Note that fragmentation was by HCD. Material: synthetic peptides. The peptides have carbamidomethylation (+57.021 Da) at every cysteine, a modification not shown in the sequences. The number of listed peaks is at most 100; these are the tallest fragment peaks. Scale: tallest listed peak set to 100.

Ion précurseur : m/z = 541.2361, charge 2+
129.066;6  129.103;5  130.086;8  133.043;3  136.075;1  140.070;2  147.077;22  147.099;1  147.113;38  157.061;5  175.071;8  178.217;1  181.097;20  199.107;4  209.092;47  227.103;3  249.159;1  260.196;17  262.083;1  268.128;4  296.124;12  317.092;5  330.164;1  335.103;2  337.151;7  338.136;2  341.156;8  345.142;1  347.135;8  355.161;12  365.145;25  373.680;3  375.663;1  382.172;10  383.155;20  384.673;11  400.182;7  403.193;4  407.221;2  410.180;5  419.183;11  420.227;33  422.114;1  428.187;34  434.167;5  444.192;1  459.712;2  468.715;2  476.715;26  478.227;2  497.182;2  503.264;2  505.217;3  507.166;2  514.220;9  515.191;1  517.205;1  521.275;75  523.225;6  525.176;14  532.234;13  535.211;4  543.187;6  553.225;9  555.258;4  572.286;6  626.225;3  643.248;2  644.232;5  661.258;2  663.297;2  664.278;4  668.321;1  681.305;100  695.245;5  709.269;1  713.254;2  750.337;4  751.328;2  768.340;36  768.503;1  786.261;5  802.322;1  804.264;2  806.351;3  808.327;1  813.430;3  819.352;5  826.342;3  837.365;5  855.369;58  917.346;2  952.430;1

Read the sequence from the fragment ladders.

Precursor m/z = 541.2361, charge = 2+, neutral mass = 1080.458 Da.

Here is the y series, read from the C-terminus and starting from water plus a proton (19.018):
y1 147.113: +128.095 = K
y2 260.196: +113.083 = L/I
y3 420.227: +160.031 = C(+57.02)
y4 521.275: +101.048 = T
y5 681.305: +160.030 = C(+57.02)
y6 768.340: +87.035 = S
y7 855.369: +87.029 = S
y8 952.430: +97.061 = P
Difference between MH+ and the last y ion: 129.03 = E

Match: EPSSCTCLK, calculated mass 1080.458 Da. The ladders do not distinguish L from I.

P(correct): 99%
Explained peaks:
  129.103 y1-H2O
  130.086 y1-NH3
  133.043 imm. C(cam)
  147.077 int SS-CO
  147.113 y1
  157.061 int SS-H2O
  175.071 int SS
  199.107 a2
  209.092 b2-H2O
  227.103 b2
  260.196 y2
  262.083 int CT
  296.124 b3-H2O
  317.092 int SSC-H2O
  335.103 int SSC
  341.156 y5 2+
  375.663 y6-H2O 2+
  383.155 b4-H2O
  384.673 y6 2+
  419.183 y7-H2O 2+
  420.227 y3
  422.114 int CTC
  428.187 y7 2+
  476.715 y8 2+
  503.264 y4-H2O
  521.275 y4
  532.234 prec-H2O 2+
  543.187 b5-H2O
  644.232 b6-H2O
  663.297 y5-H2O
  664.278 y5-NH3
  681.305 y5
  768.340 y6
  804.264 b7-H2O
  837.365 y7-H2O
  855.369 y7
  917.346 b8-H2O
  952.430 y8